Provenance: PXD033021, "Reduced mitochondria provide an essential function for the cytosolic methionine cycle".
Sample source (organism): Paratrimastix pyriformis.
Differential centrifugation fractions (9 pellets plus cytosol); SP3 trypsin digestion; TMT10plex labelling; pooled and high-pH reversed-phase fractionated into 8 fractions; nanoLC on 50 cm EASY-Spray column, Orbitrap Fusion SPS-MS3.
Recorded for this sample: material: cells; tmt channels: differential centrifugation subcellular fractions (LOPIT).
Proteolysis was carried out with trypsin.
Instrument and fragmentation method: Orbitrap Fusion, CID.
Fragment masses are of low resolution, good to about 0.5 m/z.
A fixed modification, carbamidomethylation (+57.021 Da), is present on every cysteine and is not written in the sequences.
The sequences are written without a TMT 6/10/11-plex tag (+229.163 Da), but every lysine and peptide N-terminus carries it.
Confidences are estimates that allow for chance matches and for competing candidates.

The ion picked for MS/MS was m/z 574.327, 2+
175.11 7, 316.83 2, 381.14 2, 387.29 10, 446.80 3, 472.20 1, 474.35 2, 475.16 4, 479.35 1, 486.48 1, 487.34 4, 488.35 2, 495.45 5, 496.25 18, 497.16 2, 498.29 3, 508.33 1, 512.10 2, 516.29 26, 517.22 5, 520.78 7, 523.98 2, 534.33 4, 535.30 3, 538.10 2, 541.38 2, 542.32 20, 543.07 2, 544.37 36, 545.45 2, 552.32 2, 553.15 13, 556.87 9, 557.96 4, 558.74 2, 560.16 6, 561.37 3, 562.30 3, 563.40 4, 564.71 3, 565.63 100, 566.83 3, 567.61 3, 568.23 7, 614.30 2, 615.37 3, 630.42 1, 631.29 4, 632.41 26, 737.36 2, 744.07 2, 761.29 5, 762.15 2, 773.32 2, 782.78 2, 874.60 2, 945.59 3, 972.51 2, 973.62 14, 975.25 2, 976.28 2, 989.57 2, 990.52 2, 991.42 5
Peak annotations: {"y1": 175.11, "y3": 387.29, "y4": 516.29, "y5": 631.29, "b3": 632.41, "b4": 761.29, "b5": 874.60, "b6": 973.62, "y4-18": 498.29, "b3-17": 615.37, "precursor-18^2": 565.63, "b4+i": 762.15}
Likeliest peptide: MRDEIVR
Chance of being right: 95%
Alternatives: none in contention
Mods: only the fixed ones
Molecular formula: C45[13C]4H87N14[15N]O14S
Bonds covered: 5 of 6
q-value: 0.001
From protein: Uncharacterized protein (PAPYR_3588, A0ABQ8ULZ2)
Location: 488-494
Taxon: Paratrimastix pyriformis